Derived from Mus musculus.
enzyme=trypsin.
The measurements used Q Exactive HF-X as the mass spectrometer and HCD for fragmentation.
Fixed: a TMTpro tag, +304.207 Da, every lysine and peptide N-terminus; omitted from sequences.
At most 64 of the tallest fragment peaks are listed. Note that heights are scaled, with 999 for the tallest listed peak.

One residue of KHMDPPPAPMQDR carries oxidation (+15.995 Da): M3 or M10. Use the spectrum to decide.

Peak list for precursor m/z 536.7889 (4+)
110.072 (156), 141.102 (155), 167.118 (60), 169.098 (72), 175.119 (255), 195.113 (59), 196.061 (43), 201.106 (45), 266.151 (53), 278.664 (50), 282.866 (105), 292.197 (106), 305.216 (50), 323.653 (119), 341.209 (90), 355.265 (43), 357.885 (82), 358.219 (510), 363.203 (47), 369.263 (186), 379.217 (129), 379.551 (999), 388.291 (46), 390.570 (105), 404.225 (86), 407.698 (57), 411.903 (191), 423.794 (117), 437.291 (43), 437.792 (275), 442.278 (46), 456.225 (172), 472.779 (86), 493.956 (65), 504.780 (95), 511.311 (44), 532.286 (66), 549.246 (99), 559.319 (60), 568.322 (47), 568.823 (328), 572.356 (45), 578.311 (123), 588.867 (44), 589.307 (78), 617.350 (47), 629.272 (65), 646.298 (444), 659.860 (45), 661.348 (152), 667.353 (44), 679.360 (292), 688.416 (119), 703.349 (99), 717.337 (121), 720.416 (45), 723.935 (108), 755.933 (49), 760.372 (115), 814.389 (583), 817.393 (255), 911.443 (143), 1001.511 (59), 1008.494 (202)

Ion evidence (b4³⁺ at 379.551, y5 at 646.298 and y7 at 814.389) fits M3, not M10. The peptide is KHM[+15.9949]DPPPAPMQDR; the site is M3.

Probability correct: 99%
Ions assigned:
m/z 110.072: imm. H
m/z 141.102: PA-CO internal
m/z 167.118: PP-CO internal
m/z 169.098: PA internal
m/z 175.119: y1
m/z 195.113: PP internal
m/z 266.151: PPA internal
m/z 292.197: b2³⁺
m/z 305.216: cleaved tag
m/z 323.653: y5²⁺
m/z 341.209: b3³⁺
m/z 363.203: PPPA internal
m/z 369.263: b1²⁺
m/z 379.551: b4³⁺
m/z 407.698: y7²⁺
m/z 411.903: b5³⁺
m/z 437.792: b2²⁺
m/z 456.225: y8²⁺
m/z 511.311: b3²⁺
m/z 532.286: precursor-H2O⁴⁺
m/z 549.246: y4
m/z 568.823: b4²⁺
m/z 617.350: b5²⁺
m/z 629.272: y5-NH3
m/z 646.298: y5
m/z 717.337: y6
m/z 814.389: y7
m/z 911.443: y8
m/z 1008.494: y9